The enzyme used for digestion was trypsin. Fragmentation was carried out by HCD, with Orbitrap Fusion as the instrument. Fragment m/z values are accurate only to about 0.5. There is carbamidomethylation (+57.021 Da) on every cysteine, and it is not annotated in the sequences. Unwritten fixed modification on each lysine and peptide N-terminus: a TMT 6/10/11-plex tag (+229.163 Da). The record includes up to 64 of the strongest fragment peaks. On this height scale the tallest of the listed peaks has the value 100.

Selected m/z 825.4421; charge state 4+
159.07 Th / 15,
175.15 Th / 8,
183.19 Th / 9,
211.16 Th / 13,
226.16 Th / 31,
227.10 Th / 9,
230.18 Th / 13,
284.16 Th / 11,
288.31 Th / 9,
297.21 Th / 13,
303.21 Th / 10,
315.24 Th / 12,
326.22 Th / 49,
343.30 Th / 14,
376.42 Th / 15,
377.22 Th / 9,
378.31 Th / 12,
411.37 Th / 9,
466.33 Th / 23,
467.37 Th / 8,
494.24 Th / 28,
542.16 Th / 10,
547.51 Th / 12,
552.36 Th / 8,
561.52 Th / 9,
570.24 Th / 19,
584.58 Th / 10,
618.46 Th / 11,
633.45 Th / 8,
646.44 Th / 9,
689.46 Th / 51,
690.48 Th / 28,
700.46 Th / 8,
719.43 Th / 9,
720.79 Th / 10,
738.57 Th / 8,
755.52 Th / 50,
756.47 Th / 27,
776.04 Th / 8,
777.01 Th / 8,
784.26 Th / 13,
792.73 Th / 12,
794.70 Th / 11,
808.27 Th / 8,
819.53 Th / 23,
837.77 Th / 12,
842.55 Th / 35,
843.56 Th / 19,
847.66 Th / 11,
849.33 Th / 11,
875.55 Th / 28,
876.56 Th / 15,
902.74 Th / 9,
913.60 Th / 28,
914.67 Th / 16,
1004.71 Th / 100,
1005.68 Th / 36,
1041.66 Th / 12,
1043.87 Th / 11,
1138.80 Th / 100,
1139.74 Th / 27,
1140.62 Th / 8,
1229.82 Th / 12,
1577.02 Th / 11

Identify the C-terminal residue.
Arginine (R)

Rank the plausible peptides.
LFAGAWEPQPEGPLPLDIPQASPQQVQR
Conf.: 99%

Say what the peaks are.
159.07 is W immonium | 175.15 is y1 | 303.21 is y2 | 343.30 is b1 | 378.31 is y6^2 | 561.52 is b3 | 618.46 is b4 | 689.46 is b5 | 690.48 is b5 13C | 755.52 is y6 | 756.47 is y6 13C | 842.55 is y7 | 843.56 is y7 13C | 875.55 is b6 | 876.56 is b6 13C | 913.60 is y8 | 914.67 is y8 13C | 1004.71 is b7 | 1005.68 is b7 13C | 1041.66 is y9 | 1138.80 is y10 | 1139.74 is y10 13C | 1229.82 is b9 | 1577.02 is y14